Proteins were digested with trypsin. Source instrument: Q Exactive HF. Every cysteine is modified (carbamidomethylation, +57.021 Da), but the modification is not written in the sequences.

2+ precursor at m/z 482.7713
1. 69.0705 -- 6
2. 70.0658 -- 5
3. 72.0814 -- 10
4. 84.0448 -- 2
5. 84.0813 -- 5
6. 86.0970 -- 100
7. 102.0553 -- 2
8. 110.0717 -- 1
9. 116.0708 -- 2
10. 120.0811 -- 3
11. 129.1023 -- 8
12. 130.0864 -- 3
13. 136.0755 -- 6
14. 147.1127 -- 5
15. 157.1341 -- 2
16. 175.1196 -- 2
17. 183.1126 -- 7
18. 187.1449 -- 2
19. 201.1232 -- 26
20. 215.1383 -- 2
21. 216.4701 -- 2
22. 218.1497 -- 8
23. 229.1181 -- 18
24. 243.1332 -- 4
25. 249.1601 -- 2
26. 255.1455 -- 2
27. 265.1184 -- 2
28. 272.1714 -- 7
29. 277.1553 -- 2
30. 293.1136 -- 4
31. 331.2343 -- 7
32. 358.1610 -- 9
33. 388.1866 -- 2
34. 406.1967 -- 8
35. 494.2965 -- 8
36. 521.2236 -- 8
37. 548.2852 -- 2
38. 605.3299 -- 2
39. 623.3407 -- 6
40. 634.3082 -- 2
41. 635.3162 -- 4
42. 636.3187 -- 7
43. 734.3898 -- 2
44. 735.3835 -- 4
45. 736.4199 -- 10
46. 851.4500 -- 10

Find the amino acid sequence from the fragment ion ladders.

Neutral mass 963.528 Da (precursor m/z 482.7713, 2+).

y ladder, starting at 19.018 for water plus a proton, read from the C-terminus:
y1 147.1127: +128.0949 = K
y2 218.1497: +71.0370 = A
y3 331.2343: +113.0846 = L/I
y4 494.2965: +163.0622 = Y
y5 623.3407: +129.0442 = E
y6 736.4199: +113.0792 = L/I
y7 851.4500: +115.0301 = D
The last y ion falls 113.09 short of MH+, which corresponds to L/I

b ions, from the N-terminus, starting at a proton (1.007):
b2 229.1181: +228.1108 = a gap that could be D + L/I, or E + V, or M + P
b? 634.3082: +405.1901 = a gap, left open
Gap from the last b ion to MH+ - H2O: 312.22 = a mass that would fit R + R

With a calculated mass of 963.528 Da, IDIEYLAK is the matched peptide. The steps do not tell L from I, so the letters chosen there are not shown by the ladders.

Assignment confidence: 0.99
Explained peaks: 84.0448 (imm(E-H2O)); 84.0813 (imm(K-NH3)); 86.0970 (imm(L/I)); 102.0553 (imm(E)); 129.1023 (y1-H2O); 130.0864 (y1-NH3); 136.0755 (imm(Y)); 147.1127 (y1); 201.1232 (a2); 215.1383 (int IE-CO); 218.1497 (y2); 229.1181 (b2); 243.1332 (int IE); 249.1601 (int YL-CO); 265.1184 (int EY-CO); 277.1553 (int YL); 293.1136 (int EY); 331.2343 (y3); 358.1610 (int DIE); 388.1866 (int IEY-H2O); 406.1967 (int IEY); 494.2965 (y4); 521.2236 (int DIEY); 605.3299 (y5-H2O); 623.3407 (y5); 634.3082 (b5); 736.4199 (y6); 851.4500 (y7)